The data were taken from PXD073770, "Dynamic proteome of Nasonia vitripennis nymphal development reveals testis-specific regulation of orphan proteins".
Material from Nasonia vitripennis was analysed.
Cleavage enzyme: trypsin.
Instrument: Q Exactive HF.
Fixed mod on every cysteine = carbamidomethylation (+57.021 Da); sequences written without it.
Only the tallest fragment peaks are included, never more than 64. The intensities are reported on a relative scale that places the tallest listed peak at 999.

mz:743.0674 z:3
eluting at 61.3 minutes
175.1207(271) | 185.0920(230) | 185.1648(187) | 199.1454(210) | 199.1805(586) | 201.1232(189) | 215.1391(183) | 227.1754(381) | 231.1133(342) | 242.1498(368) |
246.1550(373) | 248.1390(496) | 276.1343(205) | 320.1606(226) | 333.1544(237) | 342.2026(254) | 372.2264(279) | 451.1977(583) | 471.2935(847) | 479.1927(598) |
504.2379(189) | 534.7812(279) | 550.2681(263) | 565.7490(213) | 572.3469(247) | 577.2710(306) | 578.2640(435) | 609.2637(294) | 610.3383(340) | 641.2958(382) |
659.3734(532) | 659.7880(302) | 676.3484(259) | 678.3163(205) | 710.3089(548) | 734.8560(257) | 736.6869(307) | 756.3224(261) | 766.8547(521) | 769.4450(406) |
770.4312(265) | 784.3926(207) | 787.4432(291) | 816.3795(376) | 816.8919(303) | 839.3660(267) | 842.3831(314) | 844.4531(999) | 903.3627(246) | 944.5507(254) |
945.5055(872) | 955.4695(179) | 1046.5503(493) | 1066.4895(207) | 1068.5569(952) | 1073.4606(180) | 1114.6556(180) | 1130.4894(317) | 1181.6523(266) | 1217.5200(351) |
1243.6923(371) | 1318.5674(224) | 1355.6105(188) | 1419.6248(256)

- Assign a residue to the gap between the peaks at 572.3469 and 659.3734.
  The spacing of 87.0265 matches serine (S), whose residue mass is 87.0320.

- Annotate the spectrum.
  471.2935 y4; 572.3469 y5; 659.3734 y6; 844.4531 y8; 945.5055 y9; 1046.5503 y10; 227.1754 b2; 342.2026 b3; 769.4450 b7; 1068.5569 b10; 534.7812 b10^2; 1181.6523 b11; 199.1805 a2

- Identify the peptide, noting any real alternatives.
  ILDLKDAPSDITTGQSTPNLK
Chance of being right: 0.99
Alternatives: none
Apparently also in the isolation window: QFGYVVLTTSGGIM[Oxidation]DHEEAR [z=3] - 175.1207 y1; 246.1550 y2; 276.1343 b2; 333.1544 b3; 903.3627 y7; 1130.4894 y10; 1217.5200 y11; 1318.5674 y12; 1419.6248 y13